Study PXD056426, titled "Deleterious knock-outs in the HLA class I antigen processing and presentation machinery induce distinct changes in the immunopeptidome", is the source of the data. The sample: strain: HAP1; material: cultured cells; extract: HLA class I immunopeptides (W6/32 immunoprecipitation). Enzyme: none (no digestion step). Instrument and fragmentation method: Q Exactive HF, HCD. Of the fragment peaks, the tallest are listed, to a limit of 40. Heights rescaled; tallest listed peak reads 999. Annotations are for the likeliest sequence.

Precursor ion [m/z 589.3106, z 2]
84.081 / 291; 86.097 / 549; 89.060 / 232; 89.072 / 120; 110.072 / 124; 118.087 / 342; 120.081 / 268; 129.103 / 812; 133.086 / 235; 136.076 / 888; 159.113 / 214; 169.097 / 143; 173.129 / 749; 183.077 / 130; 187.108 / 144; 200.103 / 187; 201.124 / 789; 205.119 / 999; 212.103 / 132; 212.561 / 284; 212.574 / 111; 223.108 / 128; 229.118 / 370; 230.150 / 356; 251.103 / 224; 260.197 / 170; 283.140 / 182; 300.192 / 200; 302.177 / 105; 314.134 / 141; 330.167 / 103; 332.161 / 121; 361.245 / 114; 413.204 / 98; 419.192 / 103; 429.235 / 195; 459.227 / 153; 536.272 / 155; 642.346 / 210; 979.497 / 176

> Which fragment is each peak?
[(118.09, "y1"), (205.12, "y2"), (536.27, "y5"), (201.12, "b2"), (300.19, "b3"), (429.24, "b4"), (642.35, "b6"), (187.11, "y2-H2O"), (173.13, "a2"), (169.10, "PA internal"), (212.10, "NP internal"), (223.11, "YS-CO internal"), (229.12, "VE internal"), (251.10, "YS internal"), (283.14, "NPA internal"), (332.16, "PAY internal"), (419.19, "PAYS internal"), (86.10, "imm L/I"), (136.08, "imm Y")]

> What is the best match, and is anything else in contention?
SLVEVNPAYSV
How sure: very strong, 99%

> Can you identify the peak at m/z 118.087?
It is y1 at m/z 118.087: the last residue (V), charge 1+.

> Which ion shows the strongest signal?
m/z 205.119 is labelled y2, which refers to the last 2 residues (SV), charge 1+.

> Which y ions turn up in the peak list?
y1, y2 and y5.